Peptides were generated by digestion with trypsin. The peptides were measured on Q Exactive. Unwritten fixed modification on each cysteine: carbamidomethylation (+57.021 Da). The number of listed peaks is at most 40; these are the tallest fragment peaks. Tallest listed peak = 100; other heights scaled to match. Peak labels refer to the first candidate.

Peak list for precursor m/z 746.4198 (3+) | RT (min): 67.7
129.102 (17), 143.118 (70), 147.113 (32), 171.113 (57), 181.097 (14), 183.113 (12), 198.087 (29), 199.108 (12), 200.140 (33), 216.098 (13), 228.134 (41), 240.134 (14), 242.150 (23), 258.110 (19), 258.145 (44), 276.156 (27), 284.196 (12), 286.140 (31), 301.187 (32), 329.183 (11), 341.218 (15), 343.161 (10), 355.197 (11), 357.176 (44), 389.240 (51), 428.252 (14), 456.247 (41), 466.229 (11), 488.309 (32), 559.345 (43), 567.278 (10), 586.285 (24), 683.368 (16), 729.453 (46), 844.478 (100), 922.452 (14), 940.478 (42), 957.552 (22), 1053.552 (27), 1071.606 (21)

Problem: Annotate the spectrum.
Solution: y(1) (147.113), y(2) (276.156), y(3) (389.240), y(4) (488.309), y(5) (559.345), y(7) (729.453), y(8) (844.478), y(10) (1071.606), b(3) (216.098), b(4) (329.183), b(6) (586.285), b(10) (940.478), b(11) (1053.552), y(1)-H2O (129.102), y(2)-H2O (258.145), b(3)-H2O (198.087), a(4) (301.187), int GI-CO (143.118), int GI (171.113), int PT-H2O (181.097), int PT (199.108), int LN-CO (200.140), int LN (228.134), int IQ (242.150), int QE (258.110), int GLL (284.196), int IDG (286.140), int LLN (341.218), int NID (343.161), int PTVG (355.197), int DGIA (357.176), int LNID (456.247)

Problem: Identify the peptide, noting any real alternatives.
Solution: ASGIQEPTVGLLNIDGIAVIEK
Match probability: 99%

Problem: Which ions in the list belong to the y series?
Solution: y1, y2, y3, y4, y5, y7, y8 and y10.

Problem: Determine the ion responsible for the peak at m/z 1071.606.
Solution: Ion y(10) is the peak at m/z 1071.606: the last 10 residues (NIDGIAVIEK), charge 1+.